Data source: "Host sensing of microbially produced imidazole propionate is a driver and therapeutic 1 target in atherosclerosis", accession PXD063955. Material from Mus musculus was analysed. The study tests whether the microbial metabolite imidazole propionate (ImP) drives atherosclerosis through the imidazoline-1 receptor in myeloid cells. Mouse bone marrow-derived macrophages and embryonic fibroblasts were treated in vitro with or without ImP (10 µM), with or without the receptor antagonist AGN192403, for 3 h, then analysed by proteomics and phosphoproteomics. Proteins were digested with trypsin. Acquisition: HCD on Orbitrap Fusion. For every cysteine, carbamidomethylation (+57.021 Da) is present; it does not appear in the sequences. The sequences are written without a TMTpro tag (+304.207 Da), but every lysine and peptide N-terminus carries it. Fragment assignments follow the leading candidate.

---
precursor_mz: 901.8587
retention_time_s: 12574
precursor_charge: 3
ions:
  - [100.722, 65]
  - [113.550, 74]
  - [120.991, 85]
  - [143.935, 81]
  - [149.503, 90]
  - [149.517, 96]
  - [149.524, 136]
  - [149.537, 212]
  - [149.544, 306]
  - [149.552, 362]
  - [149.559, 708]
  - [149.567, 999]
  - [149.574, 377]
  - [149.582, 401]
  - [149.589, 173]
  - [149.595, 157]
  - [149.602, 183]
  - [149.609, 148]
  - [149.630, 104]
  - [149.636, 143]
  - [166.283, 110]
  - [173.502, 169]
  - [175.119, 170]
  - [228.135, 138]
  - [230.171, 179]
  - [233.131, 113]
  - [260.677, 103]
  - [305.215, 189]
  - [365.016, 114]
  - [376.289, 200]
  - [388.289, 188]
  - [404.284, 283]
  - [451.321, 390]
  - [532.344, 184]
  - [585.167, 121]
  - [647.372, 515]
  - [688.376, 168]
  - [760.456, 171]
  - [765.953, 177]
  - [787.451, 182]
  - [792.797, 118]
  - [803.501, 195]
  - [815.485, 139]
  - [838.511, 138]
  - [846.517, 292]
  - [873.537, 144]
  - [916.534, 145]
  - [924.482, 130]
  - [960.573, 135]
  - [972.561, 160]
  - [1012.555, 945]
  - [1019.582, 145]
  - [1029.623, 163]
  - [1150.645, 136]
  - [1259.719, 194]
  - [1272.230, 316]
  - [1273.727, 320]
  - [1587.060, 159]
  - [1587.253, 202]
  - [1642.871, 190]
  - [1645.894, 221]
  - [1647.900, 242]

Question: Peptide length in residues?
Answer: 19 residues.

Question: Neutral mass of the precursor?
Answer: With 1.00728 as the proton mass, (m/z − 1.00728) × 3 = 2702.554 Da.

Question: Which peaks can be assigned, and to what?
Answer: 175.119 (y1); 305.215 (intact tag); 376.289 (a1); 404.284 (b1); 532.344 (b2); 647.372 (b3); 688.376 (y6); 760.456 (b4); 787.451 (y7); 846.517 (b10^2+); 873.537 (b5); 960.573 (b6); 972.561 (y15^2+); 1012.555 (y9); 1150.645 (y18^2+); 1259.719 (b9)

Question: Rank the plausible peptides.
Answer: VQDILSGIEKPQVSNIQAR (high, 99%)

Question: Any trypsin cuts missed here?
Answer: No.

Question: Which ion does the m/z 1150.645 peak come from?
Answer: You are looking at y18^2+ at m/z 1150.645, which corresponds to the last 18 residues (QDILSGIEKPQVSNIQAR), charge 2+.